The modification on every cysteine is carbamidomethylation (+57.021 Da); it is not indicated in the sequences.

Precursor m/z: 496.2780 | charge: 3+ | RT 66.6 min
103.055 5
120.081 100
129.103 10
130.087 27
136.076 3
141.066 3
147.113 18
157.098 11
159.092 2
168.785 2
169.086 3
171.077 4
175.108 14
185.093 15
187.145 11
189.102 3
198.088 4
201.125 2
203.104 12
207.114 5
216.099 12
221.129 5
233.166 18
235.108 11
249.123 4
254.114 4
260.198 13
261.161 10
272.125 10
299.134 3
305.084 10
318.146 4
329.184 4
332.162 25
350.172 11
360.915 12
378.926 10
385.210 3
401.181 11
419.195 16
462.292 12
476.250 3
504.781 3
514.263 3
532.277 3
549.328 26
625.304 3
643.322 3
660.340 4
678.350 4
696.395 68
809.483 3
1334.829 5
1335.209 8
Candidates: {"TTFINTLFSTTIK": 0.99}
Modified residues: none
Mass error: +2.9 ppm
Backbone bonds with an ion: 8 of 12
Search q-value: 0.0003
From protein: Septin-type G domain-containing protein (SMACR_02641, A0A8S9A615)
Measured neutral mass: 1485.812 Da
Order not fixed by the main ion series: I4-T6
Peak identities: imm F 120.081 | y6+ 696.395 | y1-NH3+ 130.087 | y5+ 549.328 | b3-H2O+ 332.162 | int FI-CO 233.166 | y1+ 147.113 | b2-H2O+ 185.093 | a2+ 175.108 | y2+ 260.198 | b2+ 203.104 | int NT 216.099 | y4+ 462.292 | b3+ 350.172 | int FS 235.108 | y1-H2O+ 129.103 | int FI 261.161 | int FS-CO 207.114 | int TF-CO 221.129 | b6-H2O+ 660.340 | int INT 329.184 | int TF 249.123 | int NT-H2O 198.088 | b6+ 678.350 | int TFIN 476.250 | y7+ 809.483

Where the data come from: Species of origin: Sordaria macrospora. Mycelium (liquid SWG, 4 days) or ascospores (solid SWG, 9-12 days) ground in liquid nitrogen, lysed; 12% SDS-PAGE lanes cut into 6 slices, in-gel digestion, C18 STAGE tips; nanoLC C18 on Q Exactive HF, data-dependent top-10 HCD. Sample conditions: genotype: wild type; medium: SWG medium. Digestion protease: trypsin. Instrument: Q Exactive HF, HCD.